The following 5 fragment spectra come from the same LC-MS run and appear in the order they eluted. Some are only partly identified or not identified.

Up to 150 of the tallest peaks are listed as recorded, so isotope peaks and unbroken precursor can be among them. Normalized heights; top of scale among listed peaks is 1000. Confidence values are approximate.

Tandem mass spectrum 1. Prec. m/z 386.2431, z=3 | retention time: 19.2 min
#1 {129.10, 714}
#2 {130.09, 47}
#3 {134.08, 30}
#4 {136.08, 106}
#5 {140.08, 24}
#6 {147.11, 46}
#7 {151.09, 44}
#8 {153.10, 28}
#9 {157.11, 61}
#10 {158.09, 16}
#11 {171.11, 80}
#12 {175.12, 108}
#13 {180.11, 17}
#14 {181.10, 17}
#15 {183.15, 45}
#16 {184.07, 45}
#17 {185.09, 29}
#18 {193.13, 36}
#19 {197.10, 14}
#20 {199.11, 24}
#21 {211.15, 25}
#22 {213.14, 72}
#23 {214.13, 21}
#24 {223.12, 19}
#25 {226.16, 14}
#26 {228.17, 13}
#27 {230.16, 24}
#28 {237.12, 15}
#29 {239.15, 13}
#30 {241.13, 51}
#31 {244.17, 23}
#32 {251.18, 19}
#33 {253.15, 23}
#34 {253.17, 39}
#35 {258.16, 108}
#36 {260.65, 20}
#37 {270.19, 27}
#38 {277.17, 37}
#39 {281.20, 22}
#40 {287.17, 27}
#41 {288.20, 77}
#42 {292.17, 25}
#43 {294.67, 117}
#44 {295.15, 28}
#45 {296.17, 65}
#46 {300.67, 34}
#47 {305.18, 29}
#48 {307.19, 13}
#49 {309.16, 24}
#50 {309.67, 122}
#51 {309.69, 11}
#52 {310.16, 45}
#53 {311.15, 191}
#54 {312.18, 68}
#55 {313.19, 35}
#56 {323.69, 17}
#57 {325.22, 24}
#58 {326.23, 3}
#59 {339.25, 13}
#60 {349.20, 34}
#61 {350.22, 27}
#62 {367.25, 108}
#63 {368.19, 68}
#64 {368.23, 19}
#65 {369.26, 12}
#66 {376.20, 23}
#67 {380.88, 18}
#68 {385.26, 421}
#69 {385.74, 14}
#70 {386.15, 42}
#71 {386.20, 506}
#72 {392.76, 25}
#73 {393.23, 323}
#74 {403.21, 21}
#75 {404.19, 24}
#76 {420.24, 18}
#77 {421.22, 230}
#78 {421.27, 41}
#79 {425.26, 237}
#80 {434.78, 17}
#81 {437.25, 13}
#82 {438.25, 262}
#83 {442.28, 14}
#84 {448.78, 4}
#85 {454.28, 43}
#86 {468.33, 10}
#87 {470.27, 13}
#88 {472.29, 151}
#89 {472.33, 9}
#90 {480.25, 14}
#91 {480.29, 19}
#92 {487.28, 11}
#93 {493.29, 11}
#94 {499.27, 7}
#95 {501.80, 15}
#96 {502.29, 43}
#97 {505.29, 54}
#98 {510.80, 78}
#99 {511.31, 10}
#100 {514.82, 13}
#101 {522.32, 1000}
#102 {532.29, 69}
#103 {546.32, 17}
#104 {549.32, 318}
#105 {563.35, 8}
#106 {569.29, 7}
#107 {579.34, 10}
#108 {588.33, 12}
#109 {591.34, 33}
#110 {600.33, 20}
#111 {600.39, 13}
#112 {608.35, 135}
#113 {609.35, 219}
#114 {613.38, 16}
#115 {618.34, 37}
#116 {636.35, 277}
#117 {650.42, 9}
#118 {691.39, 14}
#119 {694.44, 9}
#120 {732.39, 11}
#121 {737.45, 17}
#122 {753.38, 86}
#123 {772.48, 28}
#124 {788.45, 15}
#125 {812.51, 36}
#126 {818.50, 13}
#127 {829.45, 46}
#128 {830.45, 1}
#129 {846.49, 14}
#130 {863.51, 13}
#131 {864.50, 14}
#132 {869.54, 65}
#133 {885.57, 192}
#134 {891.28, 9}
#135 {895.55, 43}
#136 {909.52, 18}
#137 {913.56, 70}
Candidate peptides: no confident match
Part of the spectrum fits: RTYKSPLRH, 3+, precursor 386.56. Ions: 258.16 is b(2) | 312.18 is y(2) | 421.22 is b(3) | 425.26 is y(3) | 522.32 is y(4) | 549.32 is b(4) | 609.35 is y(5) | 636.35 is b(5) | 846.49 is b(7)

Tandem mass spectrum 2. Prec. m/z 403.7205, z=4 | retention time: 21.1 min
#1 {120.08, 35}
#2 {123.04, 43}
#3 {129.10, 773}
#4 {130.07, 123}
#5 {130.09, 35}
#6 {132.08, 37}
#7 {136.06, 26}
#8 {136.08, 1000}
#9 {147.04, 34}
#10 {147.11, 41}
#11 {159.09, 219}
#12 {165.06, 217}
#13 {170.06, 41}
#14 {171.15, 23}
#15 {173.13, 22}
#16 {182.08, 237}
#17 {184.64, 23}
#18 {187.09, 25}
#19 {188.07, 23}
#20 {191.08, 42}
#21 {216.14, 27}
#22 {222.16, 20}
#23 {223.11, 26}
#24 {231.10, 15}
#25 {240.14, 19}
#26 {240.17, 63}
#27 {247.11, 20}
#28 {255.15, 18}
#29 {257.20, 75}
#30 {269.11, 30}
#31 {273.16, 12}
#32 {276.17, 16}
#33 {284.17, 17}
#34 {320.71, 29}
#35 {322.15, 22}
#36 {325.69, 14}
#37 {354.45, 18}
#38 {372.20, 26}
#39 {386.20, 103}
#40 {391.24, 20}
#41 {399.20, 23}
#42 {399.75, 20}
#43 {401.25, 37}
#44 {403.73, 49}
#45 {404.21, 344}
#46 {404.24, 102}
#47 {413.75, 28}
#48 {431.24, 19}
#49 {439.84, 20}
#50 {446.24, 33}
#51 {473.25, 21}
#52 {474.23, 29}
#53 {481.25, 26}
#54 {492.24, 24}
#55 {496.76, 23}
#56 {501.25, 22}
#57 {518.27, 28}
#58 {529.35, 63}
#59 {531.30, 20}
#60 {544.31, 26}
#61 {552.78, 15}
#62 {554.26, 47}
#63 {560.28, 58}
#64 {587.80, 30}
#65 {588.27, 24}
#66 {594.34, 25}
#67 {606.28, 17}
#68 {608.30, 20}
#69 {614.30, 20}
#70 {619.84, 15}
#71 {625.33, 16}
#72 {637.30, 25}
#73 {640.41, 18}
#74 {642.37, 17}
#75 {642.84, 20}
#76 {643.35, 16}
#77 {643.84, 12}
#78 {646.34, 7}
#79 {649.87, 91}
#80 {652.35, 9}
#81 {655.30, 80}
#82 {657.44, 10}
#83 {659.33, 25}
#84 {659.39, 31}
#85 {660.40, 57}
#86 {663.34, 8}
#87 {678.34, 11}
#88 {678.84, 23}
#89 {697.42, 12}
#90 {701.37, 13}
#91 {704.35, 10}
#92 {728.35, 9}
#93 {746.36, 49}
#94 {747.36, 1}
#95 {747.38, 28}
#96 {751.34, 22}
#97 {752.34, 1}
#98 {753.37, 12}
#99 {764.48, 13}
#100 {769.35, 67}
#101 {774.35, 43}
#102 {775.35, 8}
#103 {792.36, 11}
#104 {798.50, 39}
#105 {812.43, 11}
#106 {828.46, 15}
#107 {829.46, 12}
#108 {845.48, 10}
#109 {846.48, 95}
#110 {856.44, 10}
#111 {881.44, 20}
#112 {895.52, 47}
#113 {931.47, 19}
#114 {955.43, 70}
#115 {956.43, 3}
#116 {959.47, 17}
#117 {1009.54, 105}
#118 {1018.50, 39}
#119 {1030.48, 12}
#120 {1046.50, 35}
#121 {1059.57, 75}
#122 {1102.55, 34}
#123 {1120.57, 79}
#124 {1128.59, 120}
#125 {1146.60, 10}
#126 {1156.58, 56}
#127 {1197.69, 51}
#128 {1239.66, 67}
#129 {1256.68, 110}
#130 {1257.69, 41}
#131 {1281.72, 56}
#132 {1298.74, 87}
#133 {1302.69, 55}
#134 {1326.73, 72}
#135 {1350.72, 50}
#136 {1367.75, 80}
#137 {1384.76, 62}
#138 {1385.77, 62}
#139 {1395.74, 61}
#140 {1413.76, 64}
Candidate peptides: {"KKKGSKWNTRESY": "99%"}
Mass error: +0.0 ppm
Fragment matches: 182.08 is y(1) +Y | 269.11 is y(2) +S | 554.26 is y(4) +RE | 655.30 is y(5) +T | 769.35 is y(6) +N | 955.43 is y(7) +W | 614.30 is y(10)++ +GSK | 678.34 is y(11)++ +K | 257.20 is b(2) +KK | 129.10 is b(2)++ | 529.35 is b(5) +KGS | 657.44 is b(6) +K | 637.30 is y(5)-H2O | 751.34 is y(6)-H2O | 240.17 is b(2)-NH3 | 184.64 is b(3)-NH3++ | 640.41 is b(6)-NH3 | 320.71 is b(6)-NH3++ | 413.75 is b(7)-NH3++ | 1197.69 is b(10)-NH3 | 1326.73 is b(11)-NH3 | 1413.76 is b(12)-NH3 | 216.14 is int(SK) | 255.15 is int(KGS-H2O) | 273.16 is int(KGS) | 372.20 is int(NTR) | 401.25 is int(KKGS) | 474.23 is int(TRES) | 501.25 is int(NTRE) | 136.08 is Imm-Y | 159.09 is Imm-W | 752.34 is y(6)-H2O isotope | 956.43 is y(7) isotope

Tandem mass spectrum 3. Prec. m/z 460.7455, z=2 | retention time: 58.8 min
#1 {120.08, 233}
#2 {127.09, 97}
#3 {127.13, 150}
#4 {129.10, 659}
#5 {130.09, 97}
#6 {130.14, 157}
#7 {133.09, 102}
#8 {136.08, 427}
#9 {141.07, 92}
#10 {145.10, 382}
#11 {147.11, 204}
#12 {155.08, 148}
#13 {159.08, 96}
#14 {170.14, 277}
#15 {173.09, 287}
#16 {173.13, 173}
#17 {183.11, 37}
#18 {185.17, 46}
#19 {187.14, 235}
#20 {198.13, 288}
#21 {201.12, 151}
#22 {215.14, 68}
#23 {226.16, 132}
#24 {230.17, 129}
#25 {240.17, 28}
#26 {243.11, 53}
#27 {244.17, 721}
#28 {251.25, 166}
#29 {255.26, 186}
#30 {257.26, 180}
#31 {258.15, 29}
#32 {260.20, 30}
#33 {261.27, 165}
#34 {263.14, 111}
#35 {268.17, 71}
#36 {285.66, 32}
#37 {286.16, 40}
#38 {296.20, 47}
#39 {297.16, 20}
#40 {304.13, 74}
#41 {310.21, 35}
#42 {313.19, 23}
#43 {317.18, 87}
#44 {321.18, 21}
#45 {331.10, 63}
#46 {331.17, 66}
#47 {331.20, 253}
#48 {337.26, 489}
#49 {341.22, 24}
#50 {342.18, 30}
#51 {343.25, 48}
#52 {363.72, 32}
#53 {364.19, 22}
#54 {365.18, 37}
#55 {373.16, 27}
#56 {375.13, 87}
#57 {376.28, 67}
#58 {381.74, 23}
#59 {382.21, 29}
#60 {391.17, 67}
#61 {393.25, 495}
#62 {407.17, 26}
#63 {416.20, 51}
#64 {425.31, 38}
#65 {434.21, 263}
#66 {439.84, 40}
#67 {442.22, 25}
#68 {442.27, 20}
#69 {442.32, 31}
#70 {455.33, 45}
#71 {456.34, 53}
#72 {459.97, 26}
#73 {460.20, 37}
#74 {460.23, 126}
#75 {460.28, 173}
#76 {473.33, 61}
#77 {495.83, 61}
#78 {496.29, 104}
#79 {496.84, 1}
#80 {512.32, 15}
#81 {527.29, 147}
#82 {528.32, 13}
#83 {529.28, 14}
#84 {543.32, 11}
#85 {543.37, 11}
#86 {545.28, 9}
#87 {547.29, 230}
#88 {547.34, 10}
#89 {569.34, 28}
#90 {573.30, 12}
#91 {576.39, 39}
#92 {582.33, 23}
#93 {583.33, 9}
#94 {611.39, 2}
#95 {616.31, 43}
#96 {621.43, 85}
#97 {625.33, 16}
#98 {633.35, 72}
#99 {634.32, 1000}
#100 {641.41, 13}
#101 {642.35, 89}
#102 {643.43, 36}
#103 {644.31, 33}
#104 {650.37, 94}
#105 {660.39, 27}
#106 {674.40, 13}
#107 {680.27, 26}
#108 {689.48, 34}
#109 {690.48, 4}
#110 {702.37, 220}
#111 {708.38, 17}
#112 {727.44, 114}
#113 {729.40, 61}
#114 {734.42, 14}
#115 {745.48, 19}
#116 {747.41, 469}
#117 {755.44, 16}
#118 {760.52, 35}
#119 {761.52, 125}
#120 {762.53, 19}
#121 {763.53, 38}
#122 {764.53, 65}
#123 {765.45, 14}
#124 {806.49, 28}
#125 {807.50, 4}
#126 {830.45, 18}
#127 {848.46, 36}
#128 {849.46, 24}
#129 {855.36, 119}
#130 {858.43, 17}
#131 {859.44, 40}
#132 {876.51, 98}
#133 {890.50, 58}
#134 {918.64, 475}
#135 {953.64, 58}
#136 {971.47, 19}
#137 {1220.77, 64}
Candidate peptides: unassigned
Part of the spectrum fits: ATLSICSPK, 2+, precursor 460.25. Ions: 147.11 is y(1) | 173.09 is b(2) | 244.17 is y(2) | 331.20 is y(3) | 434.21 is y(4) | 547.29 is y(5) | 634.32 is y(6) | 747.41 is y(7)

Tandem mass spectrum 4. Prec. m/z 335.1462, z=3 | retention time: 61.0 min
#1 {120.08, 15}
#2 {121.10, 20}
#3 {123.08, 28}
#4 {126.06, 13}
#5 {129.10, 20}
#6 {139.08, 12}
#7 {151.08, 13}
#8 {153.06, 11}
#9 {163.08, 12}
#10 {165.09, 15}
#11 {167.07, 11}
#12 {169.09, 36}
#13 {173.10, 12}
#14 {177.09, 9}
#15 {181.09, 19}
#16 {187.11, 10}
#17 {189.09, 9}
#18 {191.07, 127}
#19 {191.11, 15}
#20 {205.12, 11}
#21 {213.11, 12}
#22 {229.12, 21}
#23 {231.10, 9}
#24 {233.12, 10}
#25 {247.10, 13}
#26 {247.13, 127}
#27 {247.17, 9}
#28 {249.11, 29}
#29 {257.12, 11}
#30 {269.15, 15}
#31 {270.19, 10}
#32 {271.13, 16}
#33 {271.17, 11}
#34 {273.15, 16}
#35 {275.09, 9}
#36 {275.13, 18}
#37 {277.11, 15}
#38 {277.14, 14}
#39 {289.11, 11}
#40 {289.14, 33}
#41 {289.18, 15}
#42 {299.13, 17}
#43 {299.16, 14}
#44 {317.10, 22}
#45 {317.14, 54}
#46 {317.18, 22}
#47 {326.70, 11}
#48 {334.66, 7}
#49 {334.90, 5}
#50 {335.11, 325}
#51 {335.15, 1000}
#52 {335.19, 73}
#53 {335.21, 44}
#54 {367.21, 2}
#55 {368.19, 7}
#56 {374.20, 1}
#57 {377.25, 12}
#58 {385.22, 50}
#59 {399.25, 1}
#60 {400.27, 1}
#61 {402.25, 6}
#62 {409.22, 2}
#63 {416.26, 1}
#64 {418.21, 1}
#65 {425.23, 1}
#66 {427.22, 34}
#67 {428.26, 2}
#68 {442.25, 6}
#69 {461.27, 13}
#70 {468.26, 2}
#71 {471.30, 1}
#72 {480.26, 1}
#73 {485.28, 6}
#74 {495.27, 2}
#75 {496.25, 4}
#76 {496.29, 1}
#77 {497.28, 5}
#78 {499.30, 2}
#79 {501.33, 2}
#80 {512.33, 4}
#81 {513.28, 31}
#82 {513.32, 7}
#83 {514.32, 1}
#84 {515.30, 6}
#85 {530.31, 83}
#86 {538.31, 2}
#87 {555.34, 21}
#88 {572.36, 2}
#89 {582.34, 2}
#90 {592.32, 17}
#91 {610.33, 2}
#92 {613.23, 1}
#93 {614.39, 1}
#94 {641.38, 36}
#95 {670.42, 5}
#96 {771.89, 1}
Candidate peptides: no confident match

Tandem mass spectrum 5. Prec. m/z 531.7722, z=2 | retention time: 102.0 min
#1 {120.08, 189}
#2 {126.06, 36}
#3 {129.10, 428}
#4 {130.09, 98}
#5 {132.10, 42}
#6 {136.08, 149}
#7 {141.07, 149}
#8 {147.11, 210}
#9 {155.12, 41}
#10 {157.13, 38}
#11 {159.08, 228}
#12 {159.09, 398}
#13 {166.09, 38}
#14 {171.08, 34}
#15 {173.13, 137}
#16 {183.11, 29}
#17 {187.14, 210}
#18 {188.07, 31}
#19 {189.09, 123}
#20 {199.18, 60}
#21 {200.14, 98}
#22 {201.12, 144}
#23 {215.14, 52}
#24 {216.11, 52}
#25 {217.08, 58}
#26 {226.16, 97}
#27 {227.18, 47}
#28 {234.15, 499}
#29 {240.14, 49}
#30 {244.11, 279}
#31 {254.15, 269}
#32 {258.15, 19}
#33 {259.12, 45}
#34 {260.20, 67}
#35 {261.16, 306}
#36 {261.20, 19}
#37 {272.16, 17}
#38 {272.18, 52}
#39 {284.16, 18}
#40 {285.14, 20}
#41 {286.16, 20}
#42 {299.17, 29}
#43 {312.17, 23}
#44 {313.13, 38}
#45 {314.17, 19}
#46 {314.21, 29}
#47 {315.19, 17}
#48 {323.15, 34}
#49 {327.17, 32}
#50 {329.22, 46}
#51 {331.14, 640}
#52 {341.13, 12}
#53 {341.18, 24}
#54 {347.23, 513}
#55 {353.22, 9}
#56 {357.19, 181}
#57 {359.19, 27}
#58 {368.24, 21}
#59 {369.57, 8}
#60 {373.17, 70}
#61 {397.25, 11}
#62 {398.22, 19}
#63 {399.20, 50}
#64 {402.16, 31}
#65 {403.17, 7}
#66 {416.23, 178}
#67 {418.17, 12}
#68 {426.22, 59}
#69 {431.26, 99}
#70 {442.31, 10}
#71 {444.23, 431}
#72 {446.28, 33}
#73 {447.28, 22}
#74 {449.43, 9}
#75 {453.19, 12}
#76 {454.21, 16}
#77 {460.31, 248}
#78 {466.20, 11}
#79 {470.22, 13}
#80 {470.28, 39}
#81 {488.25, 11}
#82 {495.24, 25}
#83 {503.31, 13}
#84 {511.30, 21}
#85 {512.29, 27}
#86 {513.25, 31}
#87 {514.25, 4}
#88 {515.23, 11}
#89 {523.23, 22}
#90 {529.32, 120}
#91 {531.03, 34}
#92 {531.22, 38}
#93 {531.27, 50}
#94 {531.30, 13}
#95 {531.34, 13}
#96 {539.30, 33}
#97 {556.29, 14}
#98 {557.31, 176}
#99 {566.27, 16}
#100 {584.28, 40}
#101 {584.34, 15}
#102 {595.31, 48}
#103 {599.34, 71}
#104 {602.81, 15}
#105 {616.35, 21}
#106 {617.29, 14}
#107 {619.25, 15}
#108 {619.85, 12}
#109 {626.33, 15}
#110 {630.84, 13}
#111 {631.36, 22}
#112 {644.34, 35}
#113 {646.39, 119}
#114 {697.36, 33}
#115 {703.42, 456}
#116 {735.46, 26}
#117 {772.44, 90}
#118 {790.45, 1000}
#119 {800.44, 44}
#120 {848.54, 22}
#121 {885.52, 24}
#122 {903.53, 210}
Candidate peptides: none found

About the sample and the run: The sample was sourced from Homo sapiens. Recorded for this sample: material: lung tumor tissue; clinical group: non-small cell lung carcinoma; extract: MHC class I immunoprecipitation (W6/32), eluted peptides. Protease: none. Mass spectrometer used: orbitrap.